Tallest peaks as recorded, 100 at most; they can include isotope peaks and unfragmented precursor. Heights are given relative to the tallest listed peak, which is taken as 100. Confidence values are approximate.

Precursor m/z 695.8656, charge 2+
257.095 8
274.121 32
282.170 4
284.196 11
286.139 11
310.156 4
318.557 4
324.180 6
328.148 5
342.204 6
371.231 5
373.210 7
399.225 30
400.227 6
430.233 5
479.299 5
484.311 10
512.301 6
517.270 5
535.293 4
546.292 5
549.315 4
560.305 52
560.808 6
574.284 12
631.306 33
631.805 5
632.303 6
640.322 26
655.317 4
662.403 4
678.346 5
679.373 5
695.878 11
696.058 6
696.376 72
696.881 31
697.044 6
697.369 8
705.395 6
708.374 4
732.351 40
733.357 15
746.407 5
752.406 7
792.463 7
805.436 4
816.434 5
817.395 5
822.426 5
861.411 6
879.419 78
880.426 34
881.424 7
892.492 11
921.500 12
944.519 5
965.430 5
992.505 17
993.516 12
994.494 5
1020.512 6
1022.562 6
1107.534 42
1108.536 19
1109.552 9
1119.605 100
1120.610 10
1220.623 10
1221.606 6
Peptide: GLLDIFTGGSGPEK [confident]
Molecular formula: C62H99N15O21
Calculated monoisotopic mass: 1389.7140 Da
Precursor error: +1.9 ppm
Explained intensity: 42%
Bonds covered: 10 of 13
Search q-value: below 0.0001
Neutral mass: 1389.717 Da
Stretches of unproven order: G1-L2, P12-K14
Ion assignments:
  284.196 b3
  342.204 int LLD
  371.231 a4
  373.210 y3
  399.225 b4
  400.227 b4 iso1
  430.233 y4
  484.311 a5
  512.301 b5
  517.270 y5
  574.284 y6
  631.306 y7
  732.351 y8
  733.357 y8 iso1
  861.411 y9-H2O
  879.419 y9
  880.426 y9 iso1
  881.424 y9 iso2
  992.505 y10
  993.516 y10 iso1
  1107.534 y11
  1108.536 y11 iso1
  1220.623 y12

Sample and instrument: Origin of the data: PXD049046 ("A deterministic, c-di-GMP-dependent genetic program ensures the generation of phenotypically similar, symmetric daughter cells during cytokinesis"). The sample was taken from Myxococcus xanthus. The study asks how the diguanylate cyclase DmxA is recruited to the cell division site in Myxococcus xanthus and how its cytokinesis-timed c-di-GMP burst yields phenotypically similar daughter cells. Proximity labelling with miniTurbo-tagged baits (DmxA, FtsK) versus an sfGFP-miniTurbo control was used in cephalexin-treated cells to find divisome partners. The sample: material: cells; treatment: biotin 100 µM and cephalexin 35 µg/ml; time: 4 h; medium: 1% CTT liquid medium; extract: streptavidin enrichment of biotinylated proteins, on-bead tryptic digest. Protein cleavage by trypsin. MS instrument: Orbitrap Exploris 480 | fragmentation: HCD.